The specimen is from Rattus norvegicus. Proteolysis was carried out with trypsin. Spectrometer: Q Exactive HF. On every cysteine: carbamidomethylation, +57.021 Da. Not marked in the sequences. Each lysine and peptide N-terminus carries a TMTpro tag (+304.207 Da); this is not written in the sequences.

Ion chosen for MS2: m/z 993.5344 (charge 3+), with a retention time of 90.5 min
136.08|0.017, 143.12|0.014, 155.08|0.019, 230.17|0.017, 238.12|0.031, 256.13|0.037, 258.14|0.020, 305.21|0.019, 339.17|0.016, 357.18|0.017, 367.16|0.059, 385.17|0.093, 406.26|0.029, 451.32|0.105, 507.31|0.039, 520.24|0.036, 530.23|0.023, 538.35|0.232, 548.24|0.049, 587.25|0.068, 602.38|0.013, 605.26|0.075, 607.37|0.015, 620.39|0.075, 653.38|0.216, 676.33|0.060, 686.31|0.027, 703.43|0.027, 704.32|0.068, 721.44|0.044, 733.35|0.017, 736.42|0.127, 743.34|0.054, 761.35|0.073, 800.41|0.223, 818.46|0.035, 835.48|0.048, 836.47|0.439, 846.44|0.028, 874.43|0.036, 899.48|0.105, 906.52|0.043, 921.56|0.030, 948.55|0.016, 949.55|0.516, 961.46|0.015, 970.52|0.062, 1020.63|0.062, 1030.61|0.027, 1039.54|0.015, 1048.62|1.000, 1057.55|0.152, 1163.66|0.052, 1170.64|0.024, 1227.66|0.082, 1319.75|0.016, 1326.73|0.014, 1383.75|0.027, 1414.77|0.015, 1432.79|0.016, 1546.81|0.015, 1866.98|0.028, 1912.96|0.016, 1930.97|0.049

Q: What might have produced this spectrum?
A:
1) TTLTDLVPGTEYGVGISAVM[Oxidation]N[Deamidated]SK: 99%

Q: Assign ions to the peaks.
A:
| m/z | ion |
|---|---|
| 1048.62 | b7 |
| 949.55 | b6 |
| 836.47 | b5 |
| 538.35 | y2 |
| 800.41 | y4 |
| 653.38 | y3 |
| 1057.55 | y7 |
| 736.42 | y4-CH4SO |
| 899.48 | y5 |
| 451.32 | y1 |
| 385.17 | internal PGTE |
| 1227.66 | y9 |
| 620.39 | b3 |
| 605.26 | internal PGTEYG |
| 970.52 | y6 |
| 1020.63 | a7 |
| 1163.66 | y9-CH4SO |
| 548.24 | internal PGTEY |
| 1930.97 | y16 |
| 835.48 | y5-CH4SO |
| 721.44 | b4 |
| 906.52 | y6-CH4SO |
| 507.31 | b2 |
| 256.13 | internal PGT |
| 818.46 | b5-H2O |
| 238.12 | internal PGT-H2O |
| 921.56 | a6 |
| 406.26 | b1 |
| 1866.98 | y16-CH4SO |
| 1030.61 | b7-H2O |
| 703.43 | b4-H2O |
| 1383.75 | y11 |
| 1170.64 | y8 |
| 258.14 | internal GIS |
| 155.08 | internal PG |
| 305.21 | whole tag |
| 136.08 | Y immonium |
| 1432.79 | b11 |
| 1319.75 | y11-CH4SO |
| 1912.96 | y16-H2O |
| 1414.77 | b11-H2O |
| 1546.81 | y12 |
| 1039.54 | y7-H2O |
| 1326.73 | y10 |
| 602.38 | b3-H2O |

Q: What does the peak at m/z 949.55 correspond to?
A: Peak m/z 949.55 -> b6: the first 6 residues (TTLTDL), charge 1+.

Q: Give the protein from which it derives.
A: Tenascin-R (Tnr, Q05546), residues 650 to 672.